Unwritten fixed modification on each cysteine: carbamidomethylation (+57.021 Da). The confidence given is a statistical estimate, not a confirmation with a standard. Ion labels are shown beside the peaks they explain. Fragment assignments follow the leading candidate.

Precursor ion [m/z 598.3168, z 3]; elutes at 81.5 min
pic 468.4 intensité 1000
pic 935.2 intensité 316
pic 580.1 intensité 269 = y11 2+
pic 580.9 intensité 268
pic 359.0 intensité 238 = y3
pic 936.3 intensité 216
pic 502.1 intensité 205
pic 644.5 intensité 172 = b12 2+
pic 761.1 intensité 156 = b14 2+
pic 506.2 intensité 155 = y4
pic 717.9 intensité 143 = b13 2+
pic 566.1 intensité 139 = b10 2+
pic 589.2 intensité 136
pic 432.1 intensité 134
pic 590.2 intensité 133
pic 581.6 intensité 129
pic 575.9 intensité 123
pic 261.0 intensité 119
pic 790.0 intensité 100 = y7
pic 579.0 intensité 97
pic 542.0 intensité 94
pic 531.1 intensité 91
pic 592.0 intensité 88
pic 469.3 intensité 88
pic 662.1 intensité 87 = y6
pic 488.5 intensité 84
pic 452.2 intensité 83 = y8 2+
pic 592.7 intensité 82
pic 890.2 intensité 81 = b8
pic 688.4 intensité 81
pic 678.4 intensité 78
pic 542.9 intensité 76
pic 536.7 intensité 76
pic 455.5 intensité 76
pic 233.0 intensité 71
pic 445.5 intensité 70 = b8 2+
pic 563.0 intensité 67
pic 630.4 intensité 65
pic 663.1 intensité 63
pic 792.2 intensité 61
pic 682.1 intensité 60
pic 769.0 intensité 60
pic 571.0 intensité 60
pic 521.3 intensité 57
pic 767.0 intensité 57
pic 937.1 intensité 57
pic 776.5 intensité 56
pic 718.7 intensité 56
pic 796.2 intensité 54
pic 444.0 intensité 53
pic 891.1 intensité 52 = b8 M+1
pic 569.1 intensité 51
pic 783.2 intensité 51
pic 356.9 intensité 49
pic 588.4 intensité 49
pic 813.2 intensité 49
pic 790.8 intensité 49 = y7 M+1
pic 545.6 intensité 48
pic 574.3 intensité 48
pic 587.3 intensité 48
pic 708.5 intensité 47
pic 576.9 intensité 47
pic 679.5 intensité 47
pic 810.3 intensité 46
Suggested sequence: FQFPDGVVLQGVFSPR
Posterior probability: 0.90
Modified residues: none | Molecular formula: C85H125N21O22 | Monoisotopic mass: 1791.9308 Da | Precursor mass error: -1.2 ppm | Matched intensity: 25% | Bonds covered: 7 of 15 | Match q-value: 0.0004 | Residues whose order the peaks leave open: F1-D5, G6-V8, G11-V12, P15-R16

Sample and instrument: Proteolytic enzyme: trypsin. Note that fragmentation was by CID. MS2 resolution: low (0.5 m/z tolerance).